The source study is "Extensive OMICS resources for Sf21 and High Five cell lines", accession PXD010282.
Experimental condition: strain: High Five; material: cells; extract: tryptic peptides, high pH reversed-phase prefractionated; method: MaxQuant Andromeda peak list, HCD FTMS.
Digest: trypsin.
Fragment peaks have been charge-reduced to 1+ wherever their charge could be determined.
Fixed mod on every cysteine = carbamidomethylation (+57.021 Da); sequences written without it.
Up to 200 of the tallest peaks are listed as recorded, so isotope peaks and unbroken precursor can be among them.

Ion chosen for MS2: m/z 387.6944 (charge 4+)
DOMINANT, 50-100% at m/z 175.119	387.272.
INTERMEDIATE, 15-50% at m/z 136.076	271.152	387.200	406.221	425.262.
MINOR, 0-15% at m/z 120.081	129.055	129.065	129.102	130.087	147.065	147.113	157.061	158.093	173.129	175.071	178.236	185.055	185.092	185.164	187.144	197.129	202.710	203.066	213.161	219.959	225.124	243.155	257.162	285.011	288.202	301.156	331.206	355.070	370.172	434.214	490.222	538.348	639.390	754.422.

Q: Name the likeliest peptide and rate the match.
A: RNYADSSDTIHLR
Probability: 99%
Also possible: n/a

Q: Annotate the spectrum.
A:
175.119  y1
288.202  y2
425.262  y3
538.348  y4
639.390  y5
754.422  y6
271.152  b2
434.214  b3
158.093  y1-NH3
243.155  a2
406.221  a3
157.061  internal-SS-H2O
175.071  internal-SS
185.055  internal-DS-H2O
203.066  internal-DS
136.076  immonium Y